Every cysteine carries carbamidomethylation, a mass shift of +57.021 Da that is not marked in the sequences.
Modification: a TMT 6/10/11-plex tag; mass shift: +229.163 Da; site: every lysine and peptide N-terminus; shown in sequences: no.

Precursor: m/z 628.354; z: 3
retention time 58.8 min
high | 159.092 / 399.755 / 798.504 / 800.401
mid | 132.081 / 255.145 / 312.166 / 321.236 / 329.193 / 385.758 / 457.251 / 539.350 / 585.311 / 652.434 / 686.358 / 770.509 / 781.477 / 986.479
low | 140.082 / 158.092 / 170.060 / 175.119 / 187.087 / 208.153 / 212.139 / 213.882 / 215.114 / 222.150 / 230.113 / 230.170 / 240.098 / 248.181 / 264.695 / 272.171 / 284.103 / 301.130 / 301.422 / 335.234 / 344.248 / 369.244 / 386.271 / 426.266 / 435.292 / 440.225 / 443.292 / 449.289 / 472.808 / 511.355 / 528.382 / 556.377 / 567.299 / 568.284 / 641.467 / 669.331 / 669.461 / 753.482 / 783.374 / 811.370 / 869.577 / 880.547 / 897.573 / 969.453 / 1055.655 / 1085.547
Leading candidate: RGILEVWNTQQGPR [firm]
Modifications: only the fixed ones
Monoisotopic mass: 1882.0376 Da
Explained intensity: 78%
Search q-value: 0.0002
Peak identities: y1 at 175.12, y2 at 272.17, y3 at 329.19, y4 at 457.25, y5 at 585.31, y6 at 686.36, y7 at 800.40, y8 at 986.48, y9 at 1085.55, b1 at 386.27, b2 at 443.29, b2++ at 222.15, b3 at 556.38, b4 at 669.46, b4++ at 335.23, b5 at 798.50, b5++ at 399.76, b6 at 897.57, b6++ at 449.29, y1-NH3 at 158.09, y2-NH3 at 255.15, y3-NH3 at 312.17, y4-NH3 at 440.23, y5-NH3 at 568.28, y6-NH3 at 669.33, y7-NH3 at 783.37, y8-NH3 at 969.45, b2-NH3 at 426.27, b3-NH3 at 539.35, b4-NH3 at 652.43, b5-NH3 at 781.48, b6-NH3 at 880.55, a3 at 528.38, a4 at 641.47, a5 at 770.51, a6 at 869.58, internal TQ at 230.11, internal WN at 301.13, imm W at 159.09, cleaved tag at 230.17

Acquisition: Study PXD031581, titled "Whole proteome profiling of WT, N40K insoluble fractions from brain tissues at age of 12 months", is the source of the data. Species sampled: Mus musculus. Conditions of this sample: run type: fraction series; material: hippocampus; time: 12 months of age; extract: RIPA-insoluble fraction (8 M urea, 2% SDS); tmt mix: wild type and N40K transgenic; fraction: 28. The digestion used trypsin. The fragmentation method was HCD, and the measurements were made on Q Exactive HF.